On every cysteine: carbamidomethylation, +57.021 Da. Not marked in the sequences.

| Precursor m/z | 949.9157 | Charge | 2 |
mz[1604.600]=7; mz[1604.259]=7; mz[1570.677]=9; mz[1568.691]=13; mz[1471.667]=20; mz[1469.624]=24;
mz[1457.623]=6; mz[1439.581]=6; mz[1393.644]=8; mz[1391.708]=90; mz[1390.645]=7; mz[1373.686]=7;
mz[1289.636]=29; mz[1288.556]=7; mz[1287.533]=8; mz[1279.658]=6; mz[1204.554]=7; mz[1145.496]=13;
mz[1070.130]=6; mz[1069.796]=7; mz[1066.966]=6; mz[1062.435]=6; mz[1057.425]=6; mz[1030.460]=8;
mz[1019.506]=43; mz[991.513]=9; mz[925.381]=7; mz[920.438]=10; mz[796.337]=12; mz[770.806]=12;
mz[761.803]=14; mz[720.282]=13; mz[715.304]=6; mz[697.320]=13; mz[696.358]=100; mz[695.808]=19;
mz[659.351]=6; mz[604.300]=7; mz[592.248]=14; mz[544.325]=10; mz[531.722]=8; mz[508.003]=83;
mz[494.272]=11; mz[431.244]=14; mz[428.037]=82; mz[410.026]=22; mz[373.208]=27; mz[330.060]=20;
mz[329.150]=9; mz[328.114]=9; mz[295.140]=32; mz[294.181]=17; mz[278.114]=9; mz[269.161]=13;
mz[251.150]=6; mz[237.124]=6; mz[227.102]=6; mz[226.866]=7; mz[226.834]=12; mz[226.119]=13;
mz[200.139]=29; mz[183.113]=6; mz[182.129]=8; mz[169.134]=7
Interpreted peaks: 329.150: y2 | 1145.496: b10 | 1570.677: b14 | 697.320: y11-H2O(2+)
Hits:
  GIMEGEYDHLPEQAFY	30%
Measured neutral mass: 1897.817 Da

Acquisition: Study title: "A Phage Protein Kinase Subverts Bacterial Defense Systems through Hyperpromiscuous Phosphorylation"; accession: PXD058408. The sample originates from Escherichia coli. The sample: material: cells. Cleavage enzyme: trypsin. The method of fragmentation was HCD.